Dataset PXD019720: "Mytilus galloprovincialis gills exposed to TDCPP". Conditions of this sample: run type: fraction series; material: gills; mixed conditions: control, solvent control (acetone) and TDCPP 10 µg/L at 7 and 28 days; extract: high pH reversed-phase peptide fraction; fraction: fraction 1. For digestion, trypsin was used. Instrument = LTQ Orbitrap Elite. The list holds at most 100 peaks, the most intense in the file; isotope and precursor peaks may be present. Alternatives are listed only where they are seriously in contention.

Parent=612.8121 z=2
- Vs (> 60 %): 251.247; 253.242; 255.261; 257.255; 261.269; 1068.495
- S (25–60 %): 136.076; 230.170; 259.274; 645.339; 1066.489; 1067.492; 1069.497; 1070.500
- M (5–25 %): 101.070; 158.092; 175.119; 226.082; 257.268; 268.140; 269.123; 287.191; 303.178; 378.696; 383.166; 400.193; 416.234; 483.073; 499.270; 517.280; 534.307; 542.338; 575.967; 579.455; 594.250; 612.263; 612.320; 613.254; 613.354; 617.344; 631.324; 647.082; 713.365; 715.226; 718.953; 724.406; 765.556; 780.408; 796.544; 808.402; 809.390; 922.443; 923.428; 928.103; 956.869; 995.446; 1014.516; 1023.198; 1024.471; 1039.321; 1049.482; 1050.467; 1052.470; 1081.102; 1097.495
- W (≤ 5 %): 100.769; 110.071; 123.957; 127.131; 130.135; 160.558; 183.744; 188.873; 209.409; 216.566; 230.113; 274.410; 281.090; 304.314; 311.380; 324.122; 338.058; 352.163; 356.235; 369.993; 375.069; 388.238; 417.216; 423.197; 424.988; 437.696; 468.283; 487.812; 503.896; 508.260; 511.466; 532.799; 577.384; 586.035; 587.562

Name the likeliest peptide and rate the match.
* (tmt)-GETQYNQR [0.99]

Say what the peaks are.
175.12 y_1, 303.18 y_2, 417.22 y_3, 809.39 y_6, 287.19 b_1, 416.23 b_2, 517.28 b_3, 645.34 b_4, 808.40 b_5, 922.44 b_6, 158.09 y_1-NH3, 400.19 y_3-NH3, 499.27 b_3-H2O, 388.24 a_2, 617.34 a_4, 780.41 a_5, 101.07 Imm-Q, 136.08 Imm-Y, 230.17 intact tag, 127.13 reporter ion, 130.14 reporter ion

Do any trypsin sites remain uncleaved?
Zero missed sites.